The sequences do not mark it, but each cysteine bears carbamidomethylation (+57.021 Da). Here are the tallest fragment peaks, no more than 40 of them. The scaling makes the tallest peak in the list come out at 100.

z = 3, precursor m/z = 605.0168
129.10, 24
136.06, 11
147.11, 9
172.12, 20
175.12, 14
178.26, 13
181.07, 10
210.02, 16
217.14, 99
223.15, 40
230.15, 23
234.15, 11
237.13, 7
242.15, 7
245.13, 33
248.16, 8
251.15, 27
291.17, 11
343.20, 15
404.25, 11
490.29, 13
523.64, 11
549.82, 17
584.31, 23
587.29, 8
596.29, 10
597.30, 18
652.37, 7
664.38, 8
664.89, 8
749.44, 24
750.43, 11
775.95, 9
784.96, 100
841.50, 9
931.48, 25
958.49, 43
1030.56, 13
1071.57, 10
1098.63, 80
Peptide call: MIAGITKPTAGQVELKR, very likely
Precursor mass error: -0.3 ppm; Explained intensity: 51%; Bonds covered: 6 of 16; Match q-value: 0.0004; Taxon: Mus musculus; Neutral mass: 1812.029 Da; Order taken from the database: G4-I5, T6-K7, P8-K16
Fragment assignments: y1+ (175.12); a2+ (217.14); int(TK) (230.15); int(IAG) (242.15); b2+ (245.13); int(AGIT) (343.20); y10++ (549.82); y12++ (664.38); y14++ (749.44); y15-H2O++ (775.95); y15++ (784.96); y16++ (841.50); y10+ (1098.63)

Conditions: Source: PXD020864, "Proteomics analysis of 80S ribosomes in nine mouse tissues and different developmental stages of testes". Sample species: Mus musculus. Sample conditions: material: liver; time: adult; extract: 80S ribosome (monosome) proteins. For digestion, trypsin was used. Instrument used: Orbitrap Fusion Lumos. Fragmentation used: HCD.